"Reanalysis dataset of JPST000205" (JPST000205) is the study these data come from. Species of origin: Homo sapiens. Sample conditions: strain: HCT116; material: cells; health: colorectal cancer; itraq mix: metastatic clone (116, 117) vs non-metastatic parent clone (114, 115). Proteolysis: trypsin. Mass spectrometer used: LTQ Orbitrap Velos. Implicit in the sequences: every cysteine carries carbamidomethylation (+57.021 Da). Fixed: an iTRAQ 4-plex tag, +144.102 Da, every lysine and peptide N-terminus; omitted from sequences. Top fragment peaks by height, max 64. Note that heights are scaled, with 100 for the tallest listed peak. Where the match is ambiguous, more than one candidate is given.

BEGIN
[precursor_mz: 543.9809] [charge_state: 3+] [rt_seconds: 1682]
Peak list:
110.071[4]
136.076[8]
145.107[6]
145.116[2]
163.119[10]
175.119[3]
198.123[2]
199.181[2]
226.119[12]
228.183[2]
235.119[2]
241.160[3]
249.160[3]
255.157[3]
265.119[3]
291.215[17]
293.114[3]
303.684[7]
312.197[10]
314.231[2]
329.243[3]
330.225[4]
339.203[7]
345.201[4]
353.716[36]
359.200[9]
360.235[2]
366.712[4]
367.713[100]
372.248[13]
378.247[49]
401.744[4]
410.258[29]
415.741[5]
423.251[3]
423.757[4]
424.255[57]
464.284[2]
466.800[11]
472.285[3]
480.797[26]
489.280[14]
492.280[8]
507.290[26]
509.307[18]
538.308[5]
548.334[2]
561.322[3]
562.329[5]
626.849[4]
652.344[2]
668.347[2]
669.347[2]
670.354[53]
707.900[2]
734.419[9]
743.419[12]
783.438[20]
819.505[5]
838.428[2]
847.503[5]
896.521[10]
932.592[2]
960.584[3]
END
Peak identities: 291.215: y1; 378.247: y2; 507.290: y3; 670.354: y4; 783.438: y5; 896.521: y6; 561.322: y8++; 707.900: y10++; 372.248: b2; 509.307: b3; 255.157: b3++; 303.684: b4++; 734.419: b5; 367.713: b5++; 847.503: b6; 424.255: b6++; 960.584: b7; 480.797: b7++; 562.329: b8++; 626.849: b9++; 360.235: y2-H2O; 489.280: y3-H2O; 652.344: y4-H2O; 492.280: b3-NH3; 359.200: b5-NH3++; 415.741: b6-NH3++; 472.285: b7-NH3++; 819.505: a6; 932.592: a7; 538.308: precursor-NH3+++; 198.123: internal-PQ-CO; 226.119: internal-PQ; 235.119: internal-HP; 265.119: internal-YE-CO; 293.114: internal-YE; 339.203: internal-PQL; 110.071: Imm-H; 136.076: Imm-Y; 145.107: cleaved tag
Best match: ARHPQLLYESK
Estimated confidence: 99%
Mods: only the fixed ones
Theoretical neutral mass: 1628.9242 Da
Intensity explained: 77%
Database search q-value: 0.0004
Taxon: Homo sapiens
Observed mass: 1628.921 Da
Order not fixed by the main ion series: none